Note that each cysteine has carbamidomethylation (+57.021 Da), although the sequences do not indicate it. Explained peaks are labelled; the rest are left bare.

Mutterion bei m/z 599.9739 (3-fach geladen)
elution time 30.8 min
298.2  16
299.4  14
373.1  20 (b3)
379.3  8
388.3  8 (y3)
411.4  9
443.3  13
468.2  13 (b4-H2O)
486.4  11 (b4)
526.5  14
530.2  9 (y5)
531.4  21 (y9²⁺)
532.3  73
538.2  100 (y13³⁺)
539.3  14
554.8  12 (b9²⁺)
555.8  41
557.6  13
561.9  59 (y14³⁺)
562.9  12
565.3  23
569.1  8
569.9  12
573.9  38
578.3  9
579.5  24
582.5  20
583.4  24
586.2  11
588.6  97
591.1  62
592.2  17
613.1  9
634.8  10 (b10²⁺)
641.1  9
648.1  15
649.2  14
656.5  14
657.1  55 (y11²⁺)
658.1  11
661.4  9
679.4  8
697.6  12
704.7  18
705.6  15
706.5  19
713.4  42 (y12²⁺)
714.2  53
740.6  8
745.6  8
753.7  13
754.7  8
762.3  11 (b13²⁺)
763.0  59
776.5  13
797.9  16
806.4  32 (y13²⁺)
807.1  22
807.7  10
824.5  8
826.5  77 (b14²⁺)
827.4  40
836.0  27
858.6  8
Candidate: DAWLNHKNECAAIKK
Match probability: 99%
Mods: only the fixed ones | Calculated mass: 1796.8992 Da | Explained intensity: 32% | Cleavages seen: 10 of 14 | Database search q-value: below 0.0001 | From protein: Histone-lysine N-methyltransferase Smyd1 (Smyd1, P97443) | Protein's organism: Mus musculus

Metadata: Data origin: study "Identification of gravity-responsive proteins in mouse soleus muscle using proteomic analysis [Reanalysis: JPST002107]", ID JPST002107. The sample was prepared from Mus musculus. Recorded for this sample: strain: C57BL/6J; material: soleus muscle; treatment: hypergravity. Peptides were generated by digestion with trypsin. The instrument in this experiment was LTQ Orbitrap Elite. Fragment masses are of low resolution, good to about 0.5 m/z.